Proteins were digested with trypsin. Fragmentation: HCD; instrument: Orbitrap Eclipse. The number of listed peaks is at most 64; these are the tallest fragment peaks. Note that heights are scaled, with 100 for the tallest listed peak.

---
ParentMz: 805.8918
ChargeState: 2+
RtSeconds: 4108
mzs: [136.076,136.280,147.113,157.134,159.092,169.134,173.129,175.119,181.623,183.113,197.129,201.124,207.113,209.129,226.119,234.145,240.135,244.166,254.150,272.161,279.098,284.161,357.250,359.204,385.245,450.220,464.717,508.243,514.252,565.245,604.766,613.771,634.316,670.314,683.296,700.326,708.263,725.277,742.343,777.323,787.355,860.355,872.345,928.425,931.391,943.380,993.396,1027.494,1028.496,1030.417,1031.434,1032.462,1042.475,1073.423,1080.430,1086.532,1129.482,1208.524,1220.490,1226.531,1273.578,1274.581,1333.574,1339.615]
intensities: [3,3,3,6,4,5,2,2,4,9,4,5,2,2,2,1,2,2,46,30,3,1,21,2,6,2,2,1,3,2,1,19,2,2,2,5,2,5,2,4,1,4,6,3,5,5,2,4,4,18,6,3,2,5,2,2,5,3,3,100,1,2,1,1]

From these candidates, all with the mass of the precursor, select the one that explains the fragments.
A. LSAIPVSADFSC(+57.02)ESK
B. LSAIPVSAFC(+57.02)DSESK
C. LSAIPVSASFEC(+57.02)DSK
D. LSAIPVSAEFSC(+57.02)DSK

Answer: B
b and y ions that find a matching peak: 14 for A, 16 for B, 14 for C and 14 for D.

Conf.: secure, 99%
Peak labels:
y1 147.113
int PV-CO 169.134
a2 173.129
b2-H2O 183.113
int PV 197.129
b2 201.124
y2 234.145
a3 244.166
b3-H2O 254.150
b3 272.161
int PVS 284.161
a4 357.250
b4 385.245
y4 450.220
y5 565.245
y11-H2O++ 604.766
y11++ 613.771
y12++ 670.314
y6 725.277
y7 872.345
y8 943.380
y9 1030.417
y10 1129.482
y11-H2O 1208.524
y11 1226.531
y12 1339.615